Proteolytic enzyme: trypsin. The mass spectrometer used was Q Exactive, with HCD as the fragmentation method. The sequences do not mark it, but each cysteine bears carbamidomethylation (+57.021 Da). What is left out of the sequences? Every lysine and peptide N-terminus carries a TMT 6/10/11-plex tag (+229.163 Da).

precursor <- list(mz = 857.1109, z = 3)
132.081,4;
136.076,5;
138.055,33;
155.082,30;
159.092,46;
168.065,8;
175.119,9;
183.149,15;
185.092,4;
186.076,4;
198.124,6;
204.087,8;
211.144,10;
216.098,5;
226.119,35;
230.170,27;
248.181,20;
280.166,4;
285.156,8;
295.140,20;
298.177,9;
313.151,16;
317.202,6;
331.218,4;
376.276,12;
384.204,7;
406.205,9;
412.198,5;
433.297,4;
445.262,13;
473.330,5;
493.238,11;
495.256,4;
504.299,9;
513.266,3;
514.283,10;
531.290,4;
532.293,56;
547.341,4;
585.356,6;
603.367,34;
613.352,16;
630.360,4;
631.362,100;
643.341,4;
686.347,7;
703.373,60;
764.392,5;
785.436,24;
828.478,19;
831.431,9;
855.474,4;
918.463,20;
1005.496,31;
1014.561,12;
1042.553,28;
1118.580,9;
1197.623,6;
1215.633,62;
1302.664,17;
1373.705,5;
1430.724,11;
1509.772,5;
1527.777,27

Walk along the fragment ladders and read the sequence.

Precursor (3+) at m/z 857.1109: neutral mass 2568.311 Da.

Stepping through the y ions from the C-terminus, beginning from water plus a proton (19.018):
y1 175.119: +156.101 = R
y? 406.205: +231.086 = possibly A + C(+57.02)
y? 493.238: +87.033 = S
y? 703.373: +210.135 = possibly L/I + P
y? 831.431: +128.058 = Q
y? 918.463: +87.032 = S
y? 1005.496: +87.033 = S
y? 1118.580: +113.084 = L/I
y? 1215.633: +97.053 = P
y? 1302.664: +87.031 = S
y? 1373.705: +71.041 = A
y? 1430.724: +57.019 = G
y? 1527.777: +97.053 = P
Remainder from the last y ion to MH+: 1041.54 = residues not identified by this step

b series from the N-terminal end, starting value H+ (1.007):
b1 317.202: +316.195 = S with the terminal +229.16
b2 445.262: +128.060 = Q
b3 532.293: +87.031 = S
b4 631.362: +99.069 = V
b6 785.436: +154.074 = possibly G + P
b8 1042.553: +257.117 = possibly A + W, or E + Q

That gives SQSV(154.074 Da)(257.117 Da)PGASPLSSQ(210.135 Da)S(231.086 Da)R; these steps do not settle the rest. L stands for leucine or isoleucine, which have the same mass.

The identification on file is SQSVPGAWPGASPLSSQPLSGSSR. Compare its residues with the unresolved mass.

PG weighs 154.074, for the gap of 154.074.
AW weighs 257.116, for the gap of 257.117.
PL weighs 210.137, for the gap of 210.135.
GSS weighs 231.086, for the gap of 231.086.
Peptide mass: 2568.314 Da (calculated).

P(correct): 0.99
Assigned peaks:
- int(PG), 155.082
- imm W, 159.092
- y1, 175.119
- int(PL-CO), 183.149
- int(SP), 185.092
- int(QP-CO), 198.124
- int(PL), 211.144
- int(QS), 216.098
- int(QP), 226.119
- whole tag, 230.170
- int(SPL-H2O), 280.166
- int(SQP-H2O), 295.140
- int(SPL), 298.177
- int(SQP), 313.151
- b1, 317.202
- y4, 406.205
- int(PGAW), 412.198
- b2, 445.262
- y5, 493.238
- a3, 504.299
- int(PLSSQ), 513.266
- b3-H2O, 514.283
- b3, 532.293
- a4, 603.367
- b4-H2O, 613.352
- b4, 631.362
- y7-NH3, 686.347
- y7, 703.373
- y16^2+, 764.392
- b6, 785.436
- y8, 831.431
- y9, 918.463
- y10, 1005.496
- a8, 1014.561
- b8, 1042.553
- y11, 1118.580
- y12-H2O, 1197.623
- y12, 1215.633
- y13, 1302.664
- y14, 1373.705
- y15, 1430.724
- y16-H2O, 1509.772
- y16, 1527.777